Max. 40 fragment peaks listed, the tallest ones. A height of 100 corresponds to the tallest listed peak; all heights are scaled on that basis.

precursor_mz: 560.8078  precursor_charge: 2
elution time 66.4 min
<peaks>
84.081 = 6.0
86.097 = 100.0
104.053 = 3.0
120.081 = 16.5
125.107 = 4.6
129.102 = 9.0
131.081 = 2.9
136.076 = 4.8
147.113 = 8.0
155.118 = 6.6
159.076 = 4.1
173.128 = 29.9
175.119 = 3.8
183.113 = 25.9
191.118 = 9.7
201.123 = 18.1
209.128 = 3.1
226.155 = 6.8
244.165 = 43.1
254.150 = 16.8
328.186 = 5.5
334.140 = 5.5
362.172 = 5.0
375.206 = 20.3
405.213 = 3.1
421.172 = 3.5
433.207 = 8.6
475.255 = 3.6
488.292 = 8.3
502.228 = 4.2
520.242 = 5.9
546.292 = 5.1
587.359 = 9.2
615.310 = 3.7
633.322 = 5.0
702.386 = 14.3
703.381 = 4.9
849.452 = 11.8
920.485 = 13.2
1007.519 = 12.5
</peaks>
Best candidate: LSAFDVIMPK, secure
Modified residues: none
Chemical formula: C52H85N11O14S
Theoretical neutral mass: 1119.5998 Da
Precursor error: +1.1 ppm
Share of listed intensity explained: 88%
Observed mass: 1119.601 Da
Matched peaks:
mz,ion
84.081,imm K-NH3
86.097,imm L/I
104.053,imm M
120.081,imm F
129.102,y1-H2O
131.081,internal SA-CO
147.113,y1
159.076,internal SA
173.128,a2
183.113,b2-H2O
201.123,b2
226.155,y2-H2O
244.165,y2
254.150,b3-H2O
328.186,internal DVI
334.140,internal AFD
362.172,internal FDV
375.206,y3
421.172,internal SAFD
433.207,internal AFDV
475.255,internal FDVI
488.292,y4
587.359,y5
615.310,b6-H2O
633.322,b6
702.386,y6
849.452,y7
920.485,y8
1007.519,y9

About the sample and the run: The analysed material came from Maribacter sp. MAR_2009_72. Proteins were proteolysed with trypsin. Spectra were acquired by HCD fragmentation; the instrument was Q Exactive HF.